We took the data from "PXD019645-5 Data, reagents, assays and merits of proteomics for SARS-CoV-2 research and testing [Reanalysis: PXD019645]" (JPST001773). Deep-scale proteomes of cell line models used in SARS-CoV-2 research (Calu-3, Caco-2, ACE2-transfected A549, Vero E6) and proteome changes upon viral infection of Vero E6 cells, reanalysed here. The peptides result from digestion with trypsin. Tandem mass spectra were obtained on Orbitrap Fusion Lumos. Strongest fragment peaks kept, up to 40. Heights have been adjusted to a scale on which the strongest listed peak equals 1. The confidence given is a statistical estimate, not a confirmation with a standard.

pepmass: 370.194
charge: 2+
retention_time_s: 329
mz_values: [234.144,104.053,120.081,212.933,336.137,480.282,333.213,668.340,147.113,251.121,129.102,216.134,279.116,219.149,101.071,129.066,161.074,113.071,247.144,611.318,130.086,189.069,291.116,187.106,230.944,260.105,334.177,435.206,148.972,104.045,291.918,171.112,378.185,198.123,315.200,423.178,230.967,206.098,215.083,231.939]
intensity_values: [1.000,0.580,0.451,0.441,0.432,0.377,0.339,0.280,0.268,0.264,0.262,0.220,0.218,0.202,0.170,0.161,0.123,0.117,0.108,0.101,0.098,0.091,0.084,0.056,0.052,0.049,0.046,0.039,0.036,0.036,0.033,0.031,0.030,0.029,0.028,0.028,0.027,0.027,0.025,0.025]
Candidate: AGMFVSK 99%
Modified residues: none
Backbone bonds with an ion: 6 of 6
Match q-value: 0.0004
Order taken from the database: none
Fragment matches: a2 at 101.071 | imm(M) at 104.053 | imm(F) at 120.081 | b2 at 129.066 | y1-H2O at 129.102 | y1-NH3 at 130.086 | y1 at 147.113 | GM-CO internal at 161.074 | VS internal at 187.106 | GM internal at 189.069 | y2-H2O at 216.134 | FV-CO internal at 219.149 | y2 at 234.144 | FV internal at 247.144 | MF-CO internal at 251.121 | b3 at 260.105 | MF internal at 279.116 | y3-H2O at 315.200 | y3 at 333.213 | FVS internal at 334.177 | GMF internal at 336.137 | MFV internal at 378.185 | GMFV internal at 435.206 | y4 at 480.282 | y5 at 611.318 | y6 at 668.340